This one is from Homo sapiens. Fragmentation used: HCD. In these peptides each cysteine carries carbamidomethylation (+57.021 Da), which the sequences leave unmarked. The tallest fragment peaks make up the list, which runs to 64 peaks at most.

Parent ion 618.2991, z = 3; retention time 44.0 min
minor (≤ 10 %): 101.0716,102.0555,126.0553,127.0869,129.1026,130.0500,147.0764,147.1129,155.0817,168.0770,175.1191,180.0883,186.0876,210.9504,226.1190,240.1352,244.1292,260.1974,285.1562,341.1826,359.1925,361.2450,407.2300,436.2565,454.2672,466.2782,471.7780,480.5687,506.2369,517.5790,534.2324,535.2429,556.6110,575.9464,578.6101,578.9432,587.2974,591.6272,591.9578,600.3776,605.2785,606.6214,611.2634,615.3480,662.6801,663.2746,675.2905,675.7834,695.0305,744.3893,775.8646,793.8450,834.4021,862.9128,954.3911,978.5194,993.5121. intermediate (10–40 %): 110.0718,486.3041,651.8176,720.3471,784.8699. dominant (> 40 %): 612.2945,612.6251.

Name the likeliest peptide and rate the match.
QGVEHEASRDEEPRLT, 99%

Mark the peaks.
101.0716	a1
102.0555	y1-H2O
110.0718	imm(H)
168.0770	b2-H2O
186.0876	b2
285.1562	b3
486.3041	y4
534.2324	b5-NH3
587.2974	y10^2
611.2634	b11-NH3^2
612.2945	precursor-H2O^3
612.6251	precursor-NH3^3
615.3480	y5
651.8176	y11^2
663.2746	b6-NH3
675.2905	b12-H2O^2
675.7834	b12-NH3^2
720.3471	y12^2
744.3893	y6
775.8646	y13-H2O^2
784.8699	y13^2
834.4021	y14^2
862.9128	y15^2

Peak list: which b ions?
b2 and b3.

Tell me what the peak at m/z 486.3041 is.
m/z 486.3041 represents y4, namely the last 4 residues (PRLT), charge 1+.

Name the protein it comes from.
Ly6/PLAUR domain-containing protein 3 (LYPD3, O95274), residues 282 to 297.

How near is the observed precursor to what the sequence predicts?
Error in ppm: +2.3 (calculated m/z 618.2976).